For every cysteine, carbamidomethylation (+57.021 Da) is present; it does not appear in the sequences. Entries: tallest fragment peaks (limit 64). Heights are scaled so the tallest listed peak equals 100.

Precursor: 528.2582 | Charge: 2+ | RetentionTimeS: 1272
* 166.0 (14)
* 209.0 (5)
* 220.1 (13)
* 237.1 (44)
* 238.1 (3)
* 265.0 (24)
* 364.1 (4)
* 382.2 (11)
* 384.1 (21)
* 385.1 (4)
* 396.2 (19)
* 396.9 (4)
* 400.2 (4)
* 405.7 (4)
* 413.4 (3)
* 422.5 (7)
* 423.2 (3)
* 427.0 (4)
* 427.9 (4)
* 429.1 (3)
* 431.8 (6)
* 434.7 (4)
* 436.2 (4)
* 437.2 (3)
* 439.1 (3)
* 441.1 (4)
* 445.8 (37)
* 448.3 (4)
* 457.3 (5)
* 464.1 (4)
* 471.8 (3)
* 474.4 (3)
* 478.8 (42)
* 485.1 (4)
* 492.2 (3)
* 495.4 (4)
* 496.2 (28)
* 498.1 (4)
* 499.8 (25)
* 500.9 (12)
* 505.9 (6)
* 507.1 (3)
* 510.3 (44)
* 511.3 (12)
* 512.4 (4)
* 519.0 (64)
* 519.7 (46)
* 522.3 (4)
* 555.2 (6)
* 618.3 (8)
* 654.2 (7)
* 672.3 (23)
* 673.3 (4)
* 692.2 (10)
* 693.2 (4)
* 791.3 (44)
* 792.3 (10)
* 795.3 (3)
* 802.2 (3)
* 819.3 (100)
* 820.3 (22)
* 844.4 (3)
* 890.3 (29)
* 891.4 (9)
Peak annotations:
166.0 y_1 +M(+15.99)
265.0 y_2 +V
364.1 y_3 +V
672.3 y_6 +GNH
819.3 y_7 +F
478.8 y_8²⁺ +H
237.1 b_2 +VH
384.1 b_3 +F
441.1 b_4 +G
555.2 b_5 +N
692.2 b_6 +H
791.3 b_7 +V
396.2 b_7²⁺
890.3 b_8 +V
445.8 b_8²⁺
654.2 y_6-H2O
802.2 y_7-NH3
220.1 b_2-NH3
423.2 b_4-H2O
209.0 a_2
519.0 precursor-H2O²⁺
385.1 b_3 13C
673.3 y_6 13C
693.2 b_6 13C
792.3 b_7 13C
820.3 y_7 13C
891.4 b_8 13C
Plausible peptides:
1. VHFGNHVVM(+15.99) [99%]
Chemical formula: C47H70N14O12S
Calculated mass: 1054.5018 Da
Error: +0.0 ppm
Matched intensity: 65%
Backbone bonds with an ion: 8 of 8
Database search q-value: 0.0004
Termini: one end was not made by the enzyme

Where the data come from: Experimental condition: run type: standard; material: synthetic tryptic peptide pool. Instrument and fragmentation method: Orbitrap Fusion ETD, CID. Low-resolution MS/MS; allow 0.5 m/z on fragment masses. These are synthetic peptides, not a digest.